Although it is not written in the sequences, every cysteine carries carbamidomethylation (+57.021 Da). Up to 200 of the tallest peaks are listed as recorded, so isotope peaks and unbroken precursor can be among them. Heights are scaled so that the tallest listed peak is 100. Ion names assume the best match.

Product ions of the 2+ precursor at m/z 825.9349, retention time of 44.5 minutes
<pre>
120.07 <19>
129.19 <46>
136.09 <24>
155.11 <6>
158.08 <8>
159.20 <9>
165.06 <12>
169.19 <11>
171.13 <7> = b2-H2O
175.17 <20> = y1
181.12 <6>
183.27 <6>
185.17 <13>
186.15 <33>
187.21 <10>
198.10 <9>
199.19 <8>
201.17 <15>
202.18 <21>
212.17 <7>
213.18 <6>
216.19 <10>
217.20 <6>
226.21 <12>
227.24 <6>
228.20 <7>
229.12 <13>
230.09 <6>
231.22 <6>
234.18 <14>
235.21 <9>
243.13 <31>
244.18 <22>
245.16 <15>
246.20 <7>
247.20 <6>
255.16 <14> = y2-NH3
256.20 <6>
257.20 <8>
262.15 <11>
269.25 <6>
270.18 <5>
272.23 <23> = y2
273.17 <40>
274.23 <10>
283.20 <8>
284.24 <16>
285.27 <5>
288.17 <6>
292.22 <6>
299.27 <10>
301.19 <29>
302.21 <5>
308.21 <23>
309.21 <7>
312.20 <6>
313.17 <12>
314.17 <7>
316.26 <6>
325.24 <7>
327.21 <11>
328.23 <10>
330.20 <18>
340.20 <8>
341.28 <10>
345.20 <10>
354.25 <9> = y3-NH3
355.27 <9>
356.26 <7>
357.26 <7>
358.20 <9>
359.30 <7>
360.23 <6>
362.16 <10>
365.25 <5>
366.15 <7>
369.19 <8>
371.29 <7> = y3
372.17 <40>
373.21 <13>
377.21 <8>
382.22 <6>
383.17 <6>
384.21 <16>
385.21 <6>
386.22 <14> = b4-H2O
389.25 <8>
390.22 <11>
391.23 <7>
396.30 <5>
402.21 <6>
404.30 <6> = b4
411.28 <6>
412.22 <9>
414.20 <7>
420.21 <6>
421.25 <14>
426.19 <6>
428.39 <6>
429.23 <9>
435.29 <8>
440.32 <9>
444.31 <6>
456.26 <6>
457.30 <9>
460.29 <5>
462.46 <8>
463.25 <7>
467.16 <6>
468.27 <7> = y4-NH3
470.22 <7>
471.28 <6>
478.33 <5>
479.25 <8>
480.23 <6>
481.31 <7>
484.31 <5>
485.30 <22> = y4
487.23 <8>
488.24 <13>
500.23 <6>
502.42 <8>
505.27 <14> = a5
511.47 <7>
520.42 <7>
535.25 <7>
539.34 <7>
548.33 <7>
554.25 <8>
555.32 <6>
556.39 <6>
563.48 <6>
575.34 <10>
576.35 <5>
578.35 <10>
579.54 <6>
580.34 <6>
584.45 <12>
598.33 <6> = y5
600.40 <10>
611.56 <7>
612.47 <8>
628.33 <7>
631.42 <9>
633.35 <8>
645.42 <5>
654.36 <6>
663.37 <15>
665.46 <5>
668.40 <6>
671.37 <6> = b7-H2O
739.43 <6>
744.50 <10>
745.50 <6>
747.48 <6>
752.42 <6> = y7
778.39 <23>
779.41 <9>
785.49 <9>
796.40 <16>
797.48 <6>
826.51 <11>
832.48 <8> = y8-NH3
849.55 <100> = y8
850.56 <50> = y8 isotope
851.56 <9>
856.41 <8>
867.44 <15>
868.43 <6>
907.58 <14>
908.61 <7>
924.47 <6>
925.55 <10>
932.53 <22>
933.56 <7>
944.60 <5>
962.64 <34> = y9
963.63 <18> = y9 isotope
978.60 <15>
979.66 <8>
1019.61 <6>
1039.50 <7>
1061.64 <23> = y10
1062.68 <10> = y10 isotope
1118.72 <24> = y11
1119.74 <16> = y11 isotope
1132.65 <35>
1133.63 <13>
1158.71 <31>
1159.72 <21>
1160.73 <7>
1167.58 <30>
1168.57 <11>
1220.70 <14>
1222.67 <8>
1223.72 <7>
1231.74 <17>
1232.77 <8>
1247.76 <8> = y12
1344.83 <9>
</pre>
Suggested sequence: GMNTEGVLPGPLNVPR
Probability correct: 0.90
Other candidates: none in contention
Molecular formula: C71H119N21O22S | Calculated mass: 1649.8559 Da | Matched intensity: 20% | Backbone bonds with an ion: 11 of 15 | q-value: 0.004 | Organism: Escherichia coli | Measured neutral mass: 1649.855 Da | Order not shown by the fragments: G1-T4, G10-P11

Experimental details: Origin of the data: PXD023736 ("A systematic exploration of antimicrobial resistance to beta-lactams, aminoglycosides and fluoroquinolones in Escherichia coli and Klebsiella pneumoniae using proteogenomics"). The sample is from Escherichia coli. Conditions of this sample: material: cell pellet; medium: Mueller-Hinton II broth; time: overnight culture. The digestion used trypsin. Instrument = Orbitrap Fusion Lumos; fragmentation = HCD. Fragment m/z values are accurate only to about 0.5.